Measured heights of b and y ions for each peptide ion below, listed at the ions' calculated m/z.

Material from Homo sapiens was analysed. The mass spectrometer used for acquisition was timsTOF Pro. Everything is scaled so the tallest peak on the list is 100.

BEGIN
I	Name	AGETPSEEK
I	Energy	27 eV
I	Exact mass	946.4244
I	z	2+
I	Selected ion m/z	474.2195
"m/z","相対強度","帰属"
"359.1561","90","b4"
"492.2300","100","y4"
"589.2828","87","y5"
"690.3304","85","y6"
"876.3945","62","y8"
END

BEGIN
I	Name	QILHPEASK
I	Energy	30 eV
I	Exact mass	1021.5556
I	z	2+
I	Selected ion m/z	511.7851
"m/z","相対強度","帰属"
"234.1448","100","y2"
"305.1819","14","y3"
"434.2245","85","y4"
"492.2929","55","b4"
"531.2773","90","y5"
"668.3362","59","y6"
"781.4203","28","y7"
"876.4574","55","b8"
"894.5043","13","y8"
END

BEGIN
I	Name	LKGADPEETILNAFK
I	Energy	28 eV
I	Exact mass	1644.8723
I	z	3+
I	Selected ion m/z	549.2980
"m/z","相対強度","帰属"
"294.1812","85","y2"
"365.2183","100","y3"
"370.2449","55","b4"
"471.2324","85","b9++"
"485.2718","39","b5"
"581.3112","30","y10++"
"592.3453","45","y5"
"705.4294","59","y6"
"711.3672","58","b7"
"806.4771","65","y7"
"941.4575","43","b9"
"1064.5623","54","y9"
END

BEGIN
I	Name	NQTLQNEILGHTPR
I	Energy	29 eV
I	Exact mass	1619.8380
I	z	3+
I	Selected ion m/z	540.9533
"m/z","相対強度","帰属"
"272.1717","69","y2"
"397.2376","83","y7++"
"461.7589","47","y8++"
"510.2783","33","y4"
"518.7803","42","y9++"
"567.2997","44","y5"
"582.8096","52","y10++"
"639.3517","100","y11++"
"680.3839","60","y6"
"689.8755","44","y12++"
"699.3420","24","b6"
"793.4679","52","y7"
"828.3846","5","b7"
"922.5105","40","y8"
"1036.5535","50","y9"
"1164.6119","29","y10"
END

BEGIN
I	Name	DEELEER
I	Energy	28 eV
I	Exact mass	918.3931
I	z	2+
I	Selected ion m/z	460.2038
"m/z","相対強度","帰属"
"245.0768","59","b2"
"304.1616","24","y2"
"374.1194","35","b3"
"433.2041","29","y3"
"546.2882","52","y4"
"675.3308","100","y5"
"804.3734","15","y6"
END

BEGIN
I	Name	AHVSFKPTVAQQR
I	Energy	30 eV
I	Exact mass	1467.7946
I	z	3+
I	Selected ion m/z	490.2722
"m/z","相対強度","帰属"
"209.1033","78","b2"
"308.1717","49","b3"
"395.2037","40","b4"
"400.2247","71","y7++"
"434.7374","28","b8++"
"502.2732","41","y4"
"601.3416","65","y5"
"630.8566","59","y11++"
"702.3893","88","y6"
"799.4421","100","y7"
"927.5370","69","y8"
END

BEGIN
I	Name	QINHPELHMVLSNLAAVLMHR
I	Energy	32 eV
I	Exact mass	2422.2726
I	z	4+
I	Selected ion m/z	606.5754
"m/z","相対強度","帰属"
"312.1779","63","y2"
"356.1928","57","b3"
"443.2184","66","y3"
"485.2487","87","b8++"
"550.7689","84","b9++"
"556.3024","89","y4"
"556.3057","85","y10++"
"600.3032","69","b10++"
"655.3708","61","y5"
"656.8452","43","b11++"
"726.4080","69","y6"
"757.3826","100","b13++"
"797.4451","55","y7"
"813.9247","67","b14++"
"910.5291","72","y8"
"969.4901","51","b8"
"1100.5305","6","b9"
"1224.6881","40","y11"
"1312.6831","6","b11"
END